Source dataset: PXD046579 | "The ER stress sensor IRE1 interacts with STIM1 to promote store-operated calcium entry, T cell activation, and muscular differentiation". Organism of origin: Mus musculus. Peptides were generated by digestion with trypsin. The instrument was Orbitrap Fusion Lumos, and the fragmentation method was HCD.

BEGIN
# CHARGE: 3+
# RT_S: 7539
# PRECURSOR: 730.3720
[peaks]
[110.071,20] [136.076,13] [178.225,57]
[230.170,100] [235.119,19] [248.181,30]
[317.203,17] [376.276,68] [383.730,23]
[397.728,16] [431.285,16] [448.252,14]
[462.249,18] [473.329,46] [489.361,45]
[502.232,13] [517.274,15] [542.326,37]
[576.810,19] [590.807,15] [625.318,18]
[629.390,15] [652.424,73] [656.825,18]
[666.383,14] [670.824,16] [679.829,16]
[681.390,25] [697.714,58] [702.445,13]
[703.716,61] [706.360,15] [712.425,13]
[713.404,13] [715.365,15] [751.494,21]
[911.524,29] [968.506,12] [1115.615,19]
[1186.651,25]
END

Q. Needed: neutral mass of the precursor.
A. 2188.094 Da, obtained as 3 × (m/z − 1.00728).

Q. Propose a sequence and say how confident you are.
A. (tmt)-SRS(ph)PHEAGFC(cam)VYLK(tmt), 98%

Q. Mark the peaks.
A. y1 at 376.276, y2 at 489.361, y3 at 652.424, y4 at 751.494, y5 at 911.524, y7 at 1115.615, y8 at 1186.651, b1 at 317.203, b6++ at 502.232, b3-H3PO4 at 542.326, b8-H3PO4++ at 517.274, b9-H3PO4++ at 590.807, b10-H3PO4++ at 670.824, precursor-H3PO4+++ at 697.714, int. PH at 235.119, imm. H at 110.071, imm. Y at 136.076, whole tag at 230.170

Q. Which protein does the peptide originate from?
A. RNA-binding protein 12 (Rbm12, Q8R4X3), residues 422 to 435; the same sequence is also encoded elsewhere (other genes: 2).

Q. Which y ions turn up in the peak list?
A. y1, y2, y3, y4, y5, y7 and y8.